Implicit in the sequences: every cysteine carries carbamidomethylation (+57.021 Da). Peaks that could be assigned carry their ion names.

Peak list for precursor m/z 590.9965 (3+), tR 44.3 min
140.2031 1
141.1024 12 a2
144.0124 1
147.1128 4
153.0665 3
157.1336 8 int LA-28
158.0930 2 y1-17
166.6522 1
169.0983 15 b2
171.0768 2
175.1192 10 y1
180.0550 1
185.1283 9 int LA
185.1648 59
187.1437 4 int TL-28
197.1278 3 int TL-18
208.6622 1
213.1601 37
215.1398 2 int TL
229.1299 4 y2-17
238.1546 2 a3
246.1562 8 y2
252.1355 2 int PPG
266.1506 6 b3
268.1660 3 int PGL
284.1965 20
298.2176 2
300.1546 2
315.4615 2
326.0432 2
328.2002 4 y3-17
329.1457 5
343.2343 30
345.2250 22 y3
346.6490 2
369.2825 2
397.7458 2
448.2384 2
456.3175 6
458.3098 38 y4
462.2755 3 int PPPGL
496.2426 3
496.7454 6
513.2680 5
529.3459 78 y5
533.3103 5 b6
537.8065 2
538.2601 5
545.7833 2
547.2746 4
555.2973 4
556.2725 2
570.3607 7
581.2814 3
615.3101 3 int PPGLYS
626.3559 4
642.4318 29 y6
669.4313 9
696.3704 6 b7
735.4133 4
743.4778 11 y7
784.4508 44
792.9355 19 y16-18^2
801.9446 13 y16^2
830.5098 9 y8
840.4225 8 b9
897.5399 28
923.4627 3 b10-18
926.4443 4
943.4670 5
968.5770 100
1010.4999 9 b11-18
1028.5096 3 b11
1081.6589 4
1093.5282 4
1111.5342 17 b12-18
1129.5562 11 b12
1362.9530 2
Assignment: APPPGLYSGTSTLALVAR [0.99]
Modified residues: none
Calculated mass: 1769.9676 Da
Explained intensity: 46%
Cleavages seen: 13 of 17
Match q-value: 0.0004
Order not shown by the fragments: A1-P2, P4-L6, S8-G9
Likely co-fragmented peptide: VIALDVNLPVK, charge 2, m/z 590.87; its peaks: y1 147.11, b2 213.16, b3 284.20, y3 343.23, y4 456.32, y5 570.36, y6 669.43, y8 897.54, y9 968.58, y10 1081.66

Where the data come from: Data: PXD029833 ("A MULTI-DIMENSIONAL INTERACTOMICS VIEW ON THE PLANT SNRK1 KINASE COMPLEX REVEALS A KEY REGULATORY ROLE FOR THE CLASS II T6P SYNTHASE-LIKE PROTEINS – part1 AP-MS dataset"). The origin of the sample is Arabidopsis thaliana. Digestion was done with trypsin.